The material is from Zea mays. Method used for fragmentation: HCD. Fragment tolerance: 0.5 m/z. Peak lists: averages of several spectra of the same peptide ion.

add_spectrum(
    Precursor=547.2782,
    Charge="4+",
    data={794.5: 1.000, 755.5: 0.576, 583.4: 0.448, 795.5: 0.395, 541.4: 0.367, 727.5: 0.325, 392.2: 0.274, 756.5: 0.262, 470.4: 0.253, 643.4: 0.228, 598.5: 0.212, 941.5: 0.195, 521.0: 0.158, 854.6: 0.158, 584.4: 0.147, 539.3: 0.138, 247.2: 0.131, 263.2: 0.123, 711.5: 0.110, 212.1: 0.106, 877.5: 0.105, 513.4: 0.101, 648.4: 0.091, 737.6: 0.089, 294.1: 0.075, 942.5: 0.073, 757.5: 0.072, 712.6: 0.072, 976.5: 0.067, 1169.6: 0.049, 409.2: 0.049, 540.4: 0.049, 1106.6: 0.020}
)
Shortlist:
  RDVVATIVYEVM[Oxidation]PNPSDHK, probability 0.99
Modifications: oxidation on M12 | Monoisotopic mass: 2185.0838 Da | Share of listed intensity explained: 71% | Cleavages seen: 9 of 18 | Order taken from the database: R1-V4, T6-I7, P13-N14, P15-K19
Peak labels: 470.4 is b4, 513.4 is a5, 521.0 is y9++, 541.4 is b5, 583.4 is y5, 584.4 is y5 13C, 727.5 is a7, 737.6 is b7-H2O, 755.5 is b7, 756.5 is b7 13C, 794.5 is y7, 795.5 is y7 13C, 854.6 is b8, 941.5 is y8, 942.5 is y8 13C, 1169.6 is y10